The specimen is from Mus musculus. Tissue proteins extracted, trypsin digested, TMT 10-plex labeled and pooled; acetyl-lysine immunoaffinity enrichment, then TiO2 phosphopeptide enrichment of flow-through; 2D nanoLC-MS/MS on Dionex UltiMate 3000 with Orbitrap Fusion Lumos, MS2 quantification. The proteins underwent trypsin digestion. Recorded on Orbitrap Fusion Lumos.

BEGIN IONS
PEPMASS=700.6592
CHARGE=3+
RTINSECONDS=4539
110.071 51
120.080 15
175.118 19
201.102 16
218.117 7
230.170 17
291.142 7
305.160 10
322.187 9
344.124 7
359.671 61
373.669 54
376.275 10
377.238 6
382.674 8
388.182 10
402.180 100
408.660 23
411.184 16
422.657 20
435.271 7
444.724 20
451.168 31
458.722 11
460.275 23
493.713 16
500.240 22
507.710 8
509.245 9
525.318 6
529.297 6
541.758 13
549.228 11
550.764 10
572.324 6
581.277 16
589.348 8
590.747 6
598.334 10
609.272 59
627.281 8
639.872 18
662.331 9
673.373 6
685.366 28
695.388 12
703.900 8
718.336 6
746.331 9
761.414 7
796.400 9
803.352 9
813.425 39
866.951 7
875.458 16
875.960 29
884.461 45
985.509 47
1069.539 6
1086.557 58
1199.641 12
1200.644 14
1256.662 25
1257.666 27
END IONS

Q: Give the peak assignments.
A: 110.071 [immonium H], 120.080 [immonium F], 175.118 [y1], 230.170 [tag ion], 305.160 [y2-NH3], 322.187 [y2], 373.669 [b4-H3PO4++], 377.238 [b1], 388.182 [int TAQS], 402.180 [b5-H3PO4++], 422.657 [b4++], 435.271 [y3], 451.168 [b5++], 458.722 [b6-H3PO4++], 460.275 [b2-H3PO4], 507.710 [b6++], 509.245 [b7-H3PO4++], 549.228 [b7-H2O++], 598.334 [y4], 609.272 [b3-H3PO4], 685.366 [y5], 746.331 [b4-H3PO4], 796.400 [y6-NH3], 803.352 [b5-H3PO4], 813.425 [y6], 884.461 [y7], 985.509 [y8], 1069.539 [y9-NH3], 1086.557 [y9], 1199.641 [y10], 1200.644 [y10 M+1], 1256.662 [y11], 1257.666 [y11 M+1]

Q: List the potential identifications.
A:
#1 [+229.1629]-FT[+79.9663]C[+45.9877]HGLTTAQSYIFR: 99%

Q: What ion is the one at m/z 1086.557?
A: mz=1086.557; ion=y9; description=the last 9 residues (TTAQSYIFR), charge 1+

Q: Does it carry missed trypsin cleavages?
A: No missed sites.

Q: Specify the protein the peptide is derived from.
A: Myomesin-1 (Myom1, Q62234), residues 776 to 790.